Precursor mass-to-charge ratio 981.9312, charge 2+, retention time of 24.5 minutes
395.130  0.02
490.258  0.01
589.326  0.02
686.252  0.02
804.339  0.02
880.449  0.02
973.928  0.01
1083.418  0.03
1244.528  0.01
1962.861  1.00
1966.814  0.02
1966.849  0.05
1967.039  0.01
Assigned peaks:
- y5, 490.258
- y6, 589.326
- y8, 880.449
- b11, 1083.418
- y11, 1244.528
- parent, 1962.861
Proposed peptide: AAVDAGYAPNDYQVGQTGK, carrying a potassium ion in place of a proton (+37.956 Da) at an undetermined site
P(correct): 40%

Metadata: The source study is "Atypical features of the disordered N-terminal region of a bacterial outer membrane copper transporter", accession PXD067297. Derived from Caulobacter vibrioides NA1000. Recorded for this sample: strain: NA1000; medium: PYE. For digestion, trypsin was used. Source instrument: timsTOF Pro.